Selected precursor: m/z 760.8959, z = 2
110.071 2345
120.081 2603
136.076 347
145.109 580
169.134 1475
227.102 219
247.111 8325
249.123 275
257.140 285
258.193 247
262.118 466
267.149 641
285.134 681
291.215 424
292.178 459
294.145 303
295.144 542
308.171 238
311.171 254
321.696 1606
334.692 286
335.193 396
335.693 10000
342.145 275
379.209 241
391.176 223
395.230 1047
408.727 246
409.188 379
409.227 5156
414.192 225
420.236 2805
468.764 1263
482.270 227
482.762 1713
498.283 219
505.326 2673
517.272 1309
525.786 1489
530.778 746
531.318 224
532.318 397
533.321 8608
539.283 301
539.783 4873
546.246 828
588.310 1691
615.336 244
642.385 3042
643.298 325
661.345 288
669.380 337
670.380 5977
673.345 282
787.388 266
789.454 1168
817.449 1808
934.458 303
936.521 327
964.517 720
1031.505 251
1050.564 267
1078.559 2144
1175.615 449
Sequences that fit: {"(+144.10)-FAGLHFFNPVPM": 0.99}
Modifications: an iTRAQ 4-plex tag on the N-terminus
Chemical formula: C72[13C]3H105N16[15N]O15S
Precursor error: +0.3 ppm
Explained intensity: 71%
Cleavages seen: 9 of 11
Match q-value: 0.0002
Organism: Mus musculus
Precursor neutral mass: 1519.777 Da
Residues the ladder does not order: A2-G3, P11-M12
Fragment ions: {"y2": 247.111, "b1": 292.178, "b3": 420.236, "b4": 533.321, "b5": 670.380, "b6": 817.449, "b6++": 409.227, "b7": 964.517, "b7++": 482.762, "b8": 1078.559, "b8++": 539.783, "b9": 1175.615, "b9++": 588.310, "b8-H2O++": 530.778, "a4": 505.326, "a5": 642.385, "a6": 789.454, "a7": 936.521, "a8": 1050.564, "internal-HF-CO": 257.140, "internal-FN": 262.118, "internal-FF-CO": 267.149, "internal-HF": 285.134, "internal-FF": 295.144, "internal-GLH": 308.171, "internal-NPV": 311.171, "internal-AGLH": 379.209, "internal-FFN": 409.188, "internal-HFFN": 546.246, "H immonium": 110.071, "F immonium": 120.081, "whole tag": 145.109}

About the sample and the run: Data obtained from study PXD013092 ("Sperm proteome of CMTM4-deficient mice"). Species sampled: Mus musculus. The sample: material: sperm; itraq mix: Cmtm4 knockout and wild type. enzyme=trypsin. The instrument used was Q Exactive.